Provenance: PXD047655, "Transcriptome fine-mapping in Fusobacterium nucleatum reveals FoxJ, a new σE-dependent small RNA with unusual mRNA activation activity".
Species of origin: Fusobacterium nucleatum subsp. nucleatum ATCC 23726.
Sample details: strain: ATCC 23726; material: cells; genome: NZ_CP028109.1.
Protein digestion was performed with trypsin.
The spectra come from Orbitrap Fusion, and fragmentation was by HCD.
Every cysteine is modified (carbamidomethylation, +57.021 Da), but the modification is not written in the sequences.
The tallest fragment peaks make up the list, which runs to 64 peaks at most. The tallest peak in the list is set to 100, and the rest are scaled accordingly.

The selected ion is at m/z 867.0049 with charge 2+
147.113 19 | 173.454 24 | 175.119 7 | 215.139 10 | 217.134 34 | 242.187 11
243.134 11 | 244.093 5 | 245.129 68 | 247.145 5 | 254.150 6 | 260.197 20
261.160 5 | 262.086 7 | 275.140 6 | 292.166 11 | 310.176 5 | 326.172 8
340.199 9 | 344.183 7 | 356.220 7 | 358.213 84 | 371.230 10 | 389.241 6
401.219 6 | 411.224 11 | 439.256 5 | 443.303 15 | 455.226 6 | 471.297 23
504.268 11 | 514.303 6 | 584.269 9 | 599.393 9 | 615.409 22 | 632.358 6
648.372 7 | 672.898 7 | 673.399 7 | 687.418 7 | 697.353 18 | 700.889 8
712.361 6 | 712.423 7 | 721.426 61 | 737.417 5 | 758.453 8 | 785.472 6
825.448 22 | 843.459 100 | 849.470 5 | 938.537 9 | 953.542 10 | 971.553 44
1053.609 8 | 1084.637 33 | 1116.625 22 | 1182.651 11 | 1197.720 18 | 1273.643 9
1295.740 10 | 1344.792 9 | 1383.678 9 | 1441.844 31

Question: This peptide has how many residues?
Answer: Residues: 14.

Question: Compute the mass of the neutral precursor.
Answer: Neutral mass: 1731.995 Da; formula: (m/z − 1.00728) × 2.

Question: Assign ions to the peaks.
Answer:
m/z 147.113: y1
m/z 260.197: y2
m/z 389.241: y3
m/z 504.268: y4
m/z 632.358: y5
m/z 843.459: y7
m/z 971.553: y8
m/z 1084.637: y9
m/z 1197.720: y10
m/z 1441.844: y12
m/z 721.426: y12(2+)
m/z 785.472: y13(2+)
m/z 292.166: b2
m/z 737.417: b12(2+)
m/z 242.187: y2-18
m/z 371.230: y3-18
m/z 825.448: y7-18
m/z 953.542: y8-18
m/z 712.423: y12-18(2+)
m/z 275.140: b2-17
m/z 215.139: internal EL-28
m/z 217.134: internal PF-28
m/z 243.134: internal EL
m/z 245.129: internal PF
m/z 261.160: internal FL
m/z 340.199: internal KPN
m/z 358.213: internal PFL
m/z 455.226: internal PNKD
m/z 471.297: internal PFLI
m/z 584.269: internal PNKDE
m/z 599.393: internal PFLIK
m/z 697.353: internal PNKDEL

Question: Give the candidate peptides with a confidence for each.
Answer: YKPFLIKPNKDELK
Reliability: 0.99

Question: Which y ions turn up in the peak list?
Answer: y1, y2, y3, y4, y5, y7, y8, y9, y10, y12 and y13.

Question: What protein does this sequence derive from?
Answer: 1-phosphofructokinase (pfkB, D5RB97), residues 178 to 191.

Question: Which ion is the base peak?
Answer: The ion y7 gives the peak at m/z 843.459; it corresponds to the last 7 residues (PNKDELK), charge 1+.